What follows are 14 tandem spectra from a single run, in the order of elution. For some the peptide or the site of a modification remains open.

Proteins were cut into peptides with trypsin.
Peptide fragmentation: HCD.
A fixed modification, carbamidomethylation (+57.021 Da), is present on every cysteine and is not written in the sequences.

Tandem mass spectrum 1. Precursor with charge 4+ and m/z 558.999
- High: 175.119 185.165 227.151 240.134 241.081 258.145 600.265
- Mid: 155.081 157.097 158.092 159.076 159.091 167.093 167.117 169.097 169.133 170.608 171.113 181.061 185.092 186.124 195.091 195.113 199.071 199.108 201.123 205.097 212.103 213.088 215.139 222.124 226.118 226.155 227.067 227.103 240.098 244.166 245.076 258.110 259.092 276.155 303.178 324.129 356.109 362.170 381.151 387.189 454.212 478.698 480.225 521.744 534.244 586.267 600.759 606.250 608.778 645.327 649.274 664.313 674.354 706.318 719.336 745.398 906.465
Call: RHGEWGPSYEKQEDEEEK [fairly confident, 90%]
Chemical formula: C95H137N27O36 | Backbone bonds with an ion: 7 of 17 | Order not shown by the fragments: R1-G6, P7-S8, Y9-E10, Q12-E13, E17-K18
Assignments: 276.155 -> y2 | 534.244 -> y4 | 649.274 -> y5 | 362.170 -> b6^2 | 454.212 -> b8^2 | 600.265 -> b10^2 | 664.313 -> b11^2 | 258.145 -> y2-H2O | 387.189 -> y3-H2O | 167.093 -> b3-H2O^2 | 719.336 -> b12-H2O^2 | 324.129 -> internal HGE | 159.091 -> Imm-W

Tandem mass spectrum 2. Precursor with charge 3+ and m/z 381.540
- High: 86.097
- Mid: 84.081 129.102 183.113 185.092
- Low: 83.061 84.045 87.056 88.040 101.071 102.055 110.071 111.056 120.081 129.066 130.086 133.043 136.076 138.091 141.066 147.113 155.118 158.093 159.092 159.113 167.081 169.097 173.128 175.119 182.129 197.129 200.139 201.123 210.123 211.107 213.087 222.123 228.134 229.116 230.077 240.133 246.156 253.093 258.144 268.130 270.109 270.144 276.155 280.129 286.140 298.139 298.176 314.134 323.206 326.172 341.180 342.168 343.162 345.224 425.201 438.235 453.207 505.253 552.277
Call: SPLKQESPEK [doubtful, 25%]
Assignments: 147.113 -> y1 | 276.155 -> y2 | 185.092 -> b2 | 298.176 -> b3 | 129.102 -> y1-H2O | 130.086 -> y1-NH3 | 258.144 -> y2-H2O | 286.140 -> y5-H2O^2 | 167.081 -> b2-H2O | 314.134 -> internal ESP | 84.045 -> Imm-E-H2O | 84.081 -> Imm-K-NH3 | 86.097 -> Imm-L/I | 101.071 -> Imm-Q | 102.055 -> Imm-E

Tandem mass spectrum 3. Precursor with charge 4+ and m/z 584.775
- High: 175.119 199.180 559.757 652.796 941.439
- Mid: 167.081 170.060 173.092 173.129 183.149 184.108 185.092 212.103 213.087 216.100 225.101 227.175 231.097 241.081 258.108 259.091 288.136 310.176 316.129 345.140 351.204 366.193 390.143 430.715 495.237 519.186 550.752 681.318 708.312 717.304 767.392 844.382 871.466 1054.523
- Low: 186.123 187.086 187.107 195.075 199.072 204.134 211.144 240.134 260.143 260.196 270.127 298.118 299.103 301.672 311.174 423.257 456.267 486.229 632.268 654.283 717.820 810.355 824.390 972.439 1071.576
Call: no reliable match

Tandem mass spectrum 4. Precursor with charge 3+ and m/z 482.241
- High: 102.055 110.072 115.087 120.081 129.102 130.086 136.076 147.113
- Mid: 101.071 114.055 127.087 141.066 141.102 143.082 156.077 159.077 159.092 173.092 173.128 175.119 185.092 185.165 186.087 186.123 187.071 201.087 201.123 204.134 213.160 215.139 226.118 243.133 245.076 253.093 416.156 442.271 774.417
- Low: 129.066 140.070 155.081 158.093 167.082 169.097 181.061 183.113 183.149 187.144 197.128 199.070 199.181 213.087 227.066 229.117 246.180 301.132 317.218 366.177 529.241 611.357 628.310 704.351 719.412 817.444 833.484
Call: AAEDANVYHDLVK [fairly confident, 90%]
Chemical formula: C63H97N17O22 | Backbone bonds with an ion: 5 of 12 | Order not shown by the fragments: E3-V7, H9-L11
Assignments: 147.113 -> y1 | 246.180 -> y2 | 611.357 -> y5 | 774.417 -> y6 | 143.082 -> b2 | 129.102 -> y1-H2O | 130.086 -> y1-NH3 | 115.087 -> a2 | 366.177 -> internal HDL | 416.156 -> internal YHD | 529.241 -> internal YHDL | 102.055 -> Imm-E | 110.072 -> Imm-H | 136.076 -> Imm-Y

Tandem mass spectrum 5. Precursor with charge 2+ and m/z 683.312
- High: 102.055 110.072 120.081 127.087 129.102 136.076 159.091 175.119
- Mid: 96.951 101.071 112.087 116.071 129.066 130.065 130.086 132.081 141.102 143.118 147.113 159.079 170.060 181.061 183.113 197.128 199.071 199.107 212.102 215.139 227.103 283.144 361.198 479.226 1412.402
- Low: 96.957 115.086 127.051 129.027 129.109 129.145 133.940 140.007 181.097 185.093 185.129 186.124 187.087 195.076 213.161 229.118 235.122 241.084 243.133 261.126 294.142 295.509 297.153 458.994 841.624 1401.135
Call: unidentified

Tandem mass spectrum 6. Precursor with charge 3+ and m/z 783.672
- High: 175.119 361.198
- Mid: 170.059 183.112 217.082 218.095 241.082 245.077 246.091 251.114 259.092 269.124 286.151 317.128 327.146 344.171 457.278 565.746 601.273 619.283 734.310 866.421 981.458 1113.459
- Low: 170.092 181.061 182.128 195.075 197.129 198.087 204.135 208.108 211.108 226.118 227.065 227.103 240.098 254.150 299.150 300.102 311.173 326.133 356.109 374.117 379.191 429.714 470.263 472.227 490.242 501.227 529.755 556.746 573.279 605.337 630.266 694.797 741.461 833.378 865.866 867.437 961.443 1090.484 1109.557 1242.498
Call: ERWEREEDEEQVDEEWR [confident, 99%]
Chemical formula: C98H141N29O39 | Backbone bonds with an ion: 13 of 16 | Order not shown by the fragments: E1-R2, E6-D8
Assignments: 175.119 -> y1 | 361.198 -> y2 | 490.242 -> y3 | 619.283 -> y4 | 734.310 -> y5 | 833.378 -> y6 | 961.443 -> y7 | 1090.484 -> y8 | 286.151 -> b2 | 472.227 -> b3 | 601.273 -> b4 | 379.191 -> b5^2 | 565.746 -> b8^2 | 630.266 -> b9^2 | 694.797 -> b10^2 | 865.866 -> b13^2 | 344.171 -> y2-NH3 | 269.124 -> b2-NH3 | 1113.459 -> b8-NH3 | 556.746 -> b8-H2O^2 | 1242.498 -> b9-NH3 | 573.279 -> a4 | 217.082 -> internal ED-CO | 227.065 -> internal ED-H2O | 241.082 -> internal EE-H2O | 245.077 -> internal ED | 259.092 -> internal EE | 356.109 -> internal EED-H2O | 374.117 -> internal EED

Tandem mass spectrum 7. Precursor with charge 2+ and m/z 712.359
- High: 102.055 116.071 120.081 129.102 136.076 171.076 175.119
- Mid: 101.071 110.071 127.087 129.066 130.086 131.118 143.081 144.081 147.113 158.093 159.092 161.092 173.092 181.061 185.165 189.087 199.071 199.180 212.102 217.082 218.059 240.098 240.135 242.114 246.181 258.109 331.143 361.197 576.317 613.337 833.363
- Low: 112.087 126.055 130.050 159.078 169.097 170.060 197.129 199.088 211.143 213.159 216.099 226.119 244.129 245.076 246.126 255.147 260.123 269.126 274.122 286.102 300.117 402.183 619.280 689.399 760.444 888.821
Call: STSESTAALGCLVK [fairly confident, 90%]
Chemical formula: C58H102N16O23S | Backbone bonds with an ion: 6 of 13 | Order not shown by the fragments: S1-T2, S3-A7, G10-L12
Assignments: 147.113 -> y1 | 246.181 -> y2 | 576.317 -> y5 | 689.399 -> y6 | 760.444 -> y7 | 189.087 -> b2 | 129.102 -> y1-H2O | 130.086 -> y1-NH3 | 171.076 -> b2-H2O | 258.109 -> b3-H2O | 161.092 -> a2 | 226.119 -> internal TAA-H2O | 242.114 -> internal STA-H2O | 244.129 -> internal TAA | 260.123 -> internal STA | 331.143 -> internal LGC | 402.183 -> internal ALGC | 102.055 -> Imm-E

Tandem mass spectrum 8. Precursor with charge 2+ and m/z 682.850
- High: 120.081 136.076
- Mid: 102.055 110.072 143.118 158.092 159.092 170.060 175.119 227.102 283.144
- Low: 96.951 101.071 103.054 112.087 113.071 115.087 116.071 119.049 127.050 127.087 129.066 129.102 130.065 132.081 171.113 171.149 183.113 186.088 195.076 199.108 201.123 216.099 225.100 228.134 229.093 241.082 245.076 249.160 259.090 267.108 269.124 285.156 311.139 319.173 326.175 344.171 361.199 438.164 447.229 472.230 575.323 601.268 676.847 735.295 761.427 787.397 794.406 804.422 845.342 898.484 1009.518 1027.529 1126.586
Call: GINASQFNLSGTR [fairly confident, 90%]
Chemical formula: C57H93N19O20 | Backbone bonds with an ion: 3 of 12 | Order not shown by the fragments: G1-I2, A4-T12
Assignments: 175.119 -> y1 | 171.113 -> b2 | 285.156 -> b3 | 158.092 -> y1-NH3 | 143.118 -> a2 | 101.071 -> Imm-Q | 112.087 -> Imm-R-NH3 | 120.081 -> Imm-F

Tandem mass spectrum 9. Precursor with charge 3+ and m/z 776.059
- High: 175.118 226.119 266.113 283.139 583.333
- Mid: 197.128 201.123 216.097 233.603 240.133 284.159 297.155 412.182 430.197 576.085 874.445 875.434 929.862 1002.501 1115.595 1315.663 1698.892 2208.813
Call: no reliable match

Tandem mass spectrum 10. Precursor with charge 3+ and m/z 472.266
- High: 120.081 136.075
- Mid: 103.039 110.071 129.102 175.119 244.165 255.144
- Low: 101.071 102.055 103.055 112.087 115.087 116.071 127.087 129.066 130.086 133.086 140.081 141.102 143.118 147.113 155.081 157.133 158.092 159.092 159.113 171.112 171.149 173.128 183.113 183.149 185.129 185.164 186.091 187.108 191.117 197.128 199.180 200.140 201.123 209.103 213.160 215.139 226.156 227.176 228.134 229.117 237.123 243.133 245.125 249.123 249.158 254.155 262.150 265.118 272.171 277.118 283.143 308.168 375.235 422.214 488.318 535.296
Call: VAHNLQTYLLSR [confident, 99%]
Chemical formula: C63H103N19O18 | Backbone bonds with an ion: 8 of 11 | Order not shown by the fragments: V1-A2, Q6-Y8
Assignments: 175.119 -> y1 | 262.150 -> y2 | 375.235 -> y3 | 488.318 -> y4 | 171.112 -> b2 | 308.168 -> b3 | 422.214 -> b4 | 535.296 -> b5 | 158.092 -> y1-NH3 | 245.125 -> y2-NH3 | 143.118 -> a2 | 101.071 -> Imm-Q | 110.071 -> Imm-H | 112.087 -> Imm-R-NH3 | 136.075 -> Imm-Y

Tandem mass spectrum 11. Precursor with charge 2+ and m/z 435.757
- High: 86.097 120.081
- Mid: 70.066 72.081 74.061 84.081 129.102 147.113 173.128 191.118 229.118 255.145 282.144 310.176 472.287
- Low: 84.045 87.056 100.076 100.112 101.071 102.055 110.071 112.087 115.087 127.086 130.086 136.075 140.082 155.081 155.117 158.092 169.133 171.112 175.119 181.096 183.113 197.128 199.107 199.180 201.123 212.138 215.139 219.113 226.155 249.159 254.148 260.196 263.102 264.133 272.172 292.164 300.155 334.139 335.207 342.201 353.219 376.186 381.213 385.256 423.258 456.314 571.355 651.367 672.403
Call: PTSLSLPR [leaning, 80%]
Assignments: 175.119 -> y1 | 272.172 -> y2 | 385.256 -> y3 | 472.287 -> y4 | 672.403 -> y6 | 199.107 -> b2 | 158.092 -> y1-NH3 | 255.145 -> y2-NH3 | 181.096 -> b2-H2O | 381.213 -> b4-H2O | 171.112 -> a2 | 70.066 -> Imm-P | 74.061 -> Imm-T | 86.097 -> Imm-L/I | 112.087 -> Imm-R-NH3

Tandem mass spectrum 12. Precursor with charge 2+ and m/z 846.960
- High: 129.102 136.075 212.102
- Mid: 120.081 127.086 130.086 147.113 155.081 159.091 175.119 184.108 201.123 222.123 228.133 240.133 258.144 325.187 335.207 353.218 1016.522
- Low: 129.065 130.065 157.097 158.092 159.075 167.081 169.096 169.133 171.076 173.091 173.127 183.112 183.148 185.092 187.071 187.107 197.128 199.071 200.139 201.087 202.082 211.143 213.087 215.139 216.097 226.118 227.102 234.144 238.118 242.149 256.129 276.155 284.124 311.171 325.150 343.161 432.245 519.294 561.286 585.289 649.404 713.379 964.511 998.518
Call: [Gln->pyro-Glu]-QKLPNLPGTSIEGVEK [fairly confident, 90%]
Chemical formula: C75H125N19O25 | Backbone bonds with an ion: 7 of 15 | Order not shown by the fragments: Q1-K2, P4-L6, P7-I11, G13-V14
Assignments: 147.113 -> y1 | 276.155 -> y2 | 432.245 -> y4 | 561.286 -> y5 | 1016.522 -> y10 | 240.133 -> b2 | 353.218 -> b3 | 129.102 -> y1-H2O | 130.086 -> y1-NH3 | 258.144 -> y2-H2O | 998.518 -> y10-H2O | 222.123 -> b2-H2O | 335.207 -> b3-H2O | 238.118 -> internal PGT-H2O | 256.129 -> internal PGT | 325.187 -> internal LPN | 343.161 -> internal PGTS | 585.289 -> internal PGTSIE

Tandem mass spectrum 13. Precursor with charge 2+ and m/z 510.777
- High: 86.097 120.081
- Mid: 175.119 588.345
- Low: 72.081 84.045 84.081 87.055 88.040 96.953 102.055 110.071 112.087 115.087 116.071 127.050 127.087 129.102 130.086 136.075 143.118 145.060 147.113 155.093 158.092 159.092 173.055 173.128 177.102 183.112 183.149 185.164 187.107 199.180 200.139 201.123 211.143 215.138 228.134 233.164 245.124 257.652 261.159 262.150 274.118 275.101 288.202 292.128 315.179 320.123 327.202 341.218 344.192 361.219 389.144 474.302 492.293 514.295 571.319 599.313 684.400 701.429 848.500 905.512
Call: GDFLVNISR [doubtful, 15%]; GDFVLNISR [doubtful, 10%]
These differ by one swap of neighbours.
Assignments, assuming the first: 175.119 -> y1 | 262.150 -> y2 | 588.345 -> y5 | 701.429 -> y6 | 848.500 -> y7 | 173.055 -> b2 | 320.123 -> b3 | 158.092 -> y1-NH3 | 245.124 -> y2-NH3 | 571.319 -> y5-NH3 | 684.400 -> y6-NH3 | 145.060 -> a2 | 292.128 -> a3 | 173.128 -> internal IS-CO | 183.112 -> internal IS-H2O | 200.139 -> internal NI-CO | 201.123 -> internal IS | 228.134 -> internal NI | 233.164 -> internal FL-CO | 261.159 -> internal FL | 327.202 -> internal LVN | 72.081 -> Imm-V | 86.097 -> Imm-L/I | 87.055 -> Imm-N | 88.040 -> Imm-D | 112.087 -> Imm-R-NH3 | 120.081 -> Imm-F

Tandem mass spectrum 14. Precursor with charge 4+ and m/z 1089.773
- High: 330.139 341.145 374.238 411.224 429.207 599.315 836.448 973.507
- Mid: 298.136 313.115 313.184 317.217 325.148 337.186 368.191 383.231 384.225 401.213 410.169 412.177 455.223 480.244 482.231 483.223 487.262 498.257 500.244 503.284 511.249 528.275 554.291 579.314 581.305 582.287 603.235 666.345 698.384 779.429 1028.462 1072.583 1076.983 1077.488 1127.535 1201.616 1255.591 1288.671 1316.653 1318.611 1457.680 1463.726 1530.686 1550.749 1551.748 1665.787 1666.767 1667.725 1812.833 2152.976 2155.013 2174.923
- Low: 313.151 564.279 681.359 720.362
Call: no reliable match